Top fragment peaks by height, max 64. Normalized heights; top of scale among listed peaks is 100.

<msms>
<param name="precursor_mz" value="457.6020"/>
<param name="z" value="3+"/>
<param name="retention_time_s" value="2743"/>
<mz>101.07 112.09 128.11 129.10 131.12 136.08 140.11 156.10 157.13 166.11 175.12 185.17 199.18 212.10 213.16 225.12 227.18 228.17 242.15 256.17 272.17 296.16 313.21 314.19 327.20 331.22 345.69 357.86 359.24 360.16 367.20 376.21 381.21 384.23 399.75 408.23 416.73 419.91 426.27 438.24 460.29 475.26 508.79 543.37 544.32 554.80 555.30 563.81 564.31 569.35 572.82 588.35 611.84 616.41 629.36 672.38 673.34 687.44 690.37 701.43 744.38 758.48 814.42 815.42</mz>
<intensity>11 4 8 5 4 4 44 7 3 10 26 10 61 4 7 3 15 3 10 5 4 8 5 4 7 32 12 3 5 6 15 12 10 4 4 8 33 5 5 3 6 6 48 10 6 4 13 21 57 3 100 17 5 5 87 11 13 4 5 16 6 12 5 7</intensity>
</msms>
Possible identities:
* ILQK[Propionyl]AAPFDRR (0.90)
PTMs: propionylation on K4 | Chemical formula: C62H103N19O16 | Theoretical neutral mass: 1369.7830 Da | Error: +0.8 ppm | Explained intensity: 68% | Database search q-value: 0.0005 | Precursor neutral mass: 1369.784 Da | Order taken from the database: P7-D9
Annotated peaks: 175.12 is y1+ | 331.22 is y2+ | 166.11 is y2++ | 690.37 is y5+ | 345.69 is y5++ | 381.21 is y6++ | 416.73 is y7++ | 508.79 is y8++ | 572.82 is y9++ | 629.36 is y10++ | 419.91 is y10+++ | 227.18 is b2+ | 313.21 is y2-H2O+ | 314.19 is y2-NH3+ | 673.34 is y5-NH3+ | 744.38 is y6-NH3+ | 815.42 is y7-NH3+ | 563.81 is y9-H2O++ | 564.31 is y9-NH3++ | 199.18 is a2+ | 242.15 is internal LQ | 256.17 is internal K[Propionyl]A | 327.20 is internal K[Propionyl]AA | 360.16 is internal PFD | 384.23 is internal QK[Propionyl]A | 426.27 is internal LQK[Propionyl] | 101.07 is Imm-Q | 112.09 is Imm-R-NH3

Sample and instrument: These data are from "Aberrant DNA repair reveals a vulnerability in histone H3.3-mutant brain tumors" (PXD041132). The specimen is from Homo sapiens. Sample conditions: strain: U2OS; material: cells (histone gel bands from total extract). The protein sample was treated with trypsin for digestion. The mass spectrometer used was Q Exactive HF, with HCD as the fragmentation method.